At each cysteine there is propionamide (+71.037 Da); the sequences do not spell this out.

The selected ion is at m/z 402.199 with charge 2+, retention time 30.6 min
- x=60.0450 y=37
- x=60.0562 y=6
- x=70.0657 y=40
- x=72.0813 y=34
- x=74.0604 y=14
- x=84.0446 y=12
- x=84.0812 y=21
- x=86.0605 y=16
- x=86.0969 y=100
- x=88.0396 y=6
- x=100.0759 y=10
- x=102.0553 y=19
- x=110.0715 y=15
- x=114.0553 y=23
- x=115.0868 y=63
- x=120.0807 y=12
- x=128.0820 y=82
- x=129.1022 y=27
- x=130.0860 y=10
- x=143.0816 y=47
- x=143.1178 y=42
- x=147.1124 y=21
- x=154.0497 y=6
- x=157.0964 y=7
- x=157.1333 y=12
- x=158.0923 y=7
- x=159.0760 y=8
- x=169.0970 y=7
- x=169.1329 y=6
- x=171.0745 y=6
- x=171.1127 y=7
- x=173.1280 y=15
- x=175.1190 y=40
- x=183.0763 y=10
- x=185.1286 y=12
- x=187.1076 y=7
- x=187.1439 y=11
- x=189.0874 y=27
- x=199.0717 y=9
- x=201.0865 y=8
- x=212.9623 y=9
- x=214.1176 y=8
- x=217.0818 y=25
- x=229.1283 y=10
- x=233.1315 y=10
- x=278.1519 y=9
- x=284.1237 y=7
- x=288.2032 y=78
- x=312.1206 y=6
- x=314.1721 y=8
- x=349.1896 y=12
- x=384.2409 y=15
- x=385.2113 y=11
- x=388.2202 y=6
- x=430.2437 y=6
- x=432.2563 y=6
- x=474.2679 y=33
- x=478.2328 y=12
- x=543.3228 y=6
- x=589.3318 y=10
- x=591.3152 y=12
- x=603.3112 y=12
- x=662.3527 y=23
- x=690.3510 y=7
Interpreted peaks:
175.1190 → y1 +R
288.2032 → y2 +L
474.2679 → y4 +AD
603.3112 → y5 +E
114.0553 → b1 +[+42.0106]-A
201.0865 → b2 +S
158.0923 → y1-NH3
183.0763 → b2-H2O
312.1206 → b3-H2O
86.0605 → a1
60.0450 → imm. S
84.0446 → imm. E-H2O
86.0969 → imm. L/I
88.0396 → imm. D
102.0553 → imm. E
Matches: {"[+42.0106]-ASEADLR": "98%"}
Mods: acetylation on the N-terminus; Formula: C32H54N10O14; Calculated mass: 802.3821 Da; Matched intensity: 34%; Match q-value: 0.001; Residues the ladder does not order: A4-D5

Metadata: The biological material was derived from Bos taurus. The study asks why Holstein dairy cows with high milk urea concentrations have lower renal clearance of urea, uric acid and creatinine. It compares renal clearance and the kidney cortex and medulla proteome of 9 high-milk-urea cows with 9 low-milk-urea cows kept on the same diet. Conditions of this sample: strain: German Holstein; material: kidney cortex and medulla; medium: total mixed ration, 15% crude protein. The digest was prepared with trypsin. The measurements were made on Q Exactive HF.